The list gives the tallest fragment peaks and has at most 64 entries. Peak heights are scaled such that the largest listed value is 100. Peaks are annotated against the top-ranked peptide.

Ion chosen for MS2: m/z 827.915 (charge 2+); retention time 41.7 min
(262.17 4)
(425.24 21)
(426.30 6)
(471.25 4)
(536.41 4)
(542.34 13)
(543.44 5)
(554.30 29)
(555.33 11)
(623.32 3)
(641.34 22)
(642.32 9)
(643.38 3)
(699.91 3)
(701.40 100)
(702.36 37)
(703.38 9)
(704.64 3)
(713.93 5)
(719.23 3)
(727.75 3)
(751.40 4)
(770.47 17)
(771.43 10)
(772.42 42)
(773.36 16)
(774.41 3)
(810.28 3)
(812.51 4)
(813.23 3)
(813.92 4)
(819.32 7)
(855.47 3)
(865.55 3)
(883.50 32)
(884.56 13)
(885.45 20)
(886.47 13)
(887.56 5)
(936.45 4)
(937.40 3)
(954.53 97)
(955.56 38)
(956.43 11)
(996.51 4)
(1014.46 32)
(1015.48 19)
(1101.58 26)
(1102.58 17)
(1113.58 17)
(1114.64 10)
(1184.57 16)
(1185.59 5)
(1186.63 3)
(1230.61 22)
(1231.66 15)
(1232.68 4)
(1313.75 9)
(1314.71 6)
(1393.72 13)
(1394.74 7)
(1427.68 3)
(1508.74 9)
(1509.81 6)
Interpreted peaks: 262.17 -> y2 +DK; 425.24 -> y3 +Y; 554.30 -> y4 +E; 701.40 -> y5 +F; 772.42 -> y6 +A; 885.45 -> y7 +I; 1014.46 -> y8 +E; 1113.58 -> y9 +V; 1184.57 -> y10 +A; 1313.75 -> y11 +E; 713.93 -> y12^2 +L; 471.25 -> b4; 542.34 -> b5 +A; 641.34 -> b6 +V; 883.50 -> b8 +EI; 954.53 -> b9 +A; 1101.58 -> b10 +F; 1230.61 -> b11 +E; 1393.72 -> b12 +Y; 1508.74 -> b13 +D; 536.41 -> y4-18; 996.51 -> y8-18; 623.32 -> b6-18; 865.55 -> b8-18; 936.45 -> b9-18; 855.47 -> a8; 770.47 -> b7 or y13^2; 426.30 -> y3 13C; 543.44 -> b5 13C; 555.33 -> y4 13C; 642.32 -> b6 13C; 702.36 -> y5 13C; 773.36 -> y6 13C; 884.56 -> b8 13C; 886.47 -> y7 13C; 937.40 -> b9-18 13C; 955.56 -> b9 13C; 1015.48 -> y8 13C; 1102.58 -> b10 13C; 1114.64 -> y9 13C; 1185.59 -> y10 13C; 1231.66 -> b11 13C; 1314.71 -> y11 13C; 1394.74 -> b12 13C; 1509.81 -> b13 13C
Top hit: DLLEAVEIAFEYDK
Match probability: 0.99
PTMs: none
Chemical formula: C76H115N15O26
Bonds covered: 12 of 13
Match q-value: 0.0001
Protein match: Glutathione biosynthesis bifunctional protein GshAB (gshAB, A0ABT5UR98)
Neutral mass: 1653.815 Da

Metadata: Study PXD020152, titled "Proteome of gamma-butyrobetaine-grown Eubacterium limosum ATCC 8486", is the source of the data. The sample was prepared from Eubacterium limosum. Recorded for this sample: strain: ATCC 8486; genome: CP019962.1; material: cells; treatment: gamma-butyrobetaine as growth substrate; dose: 50 mM; medium: defined anaerobic low salt medium. Protease used: trypsin. Instrument used: Orbitrap Fusion. Fragment tolerance: 0.5 m/z.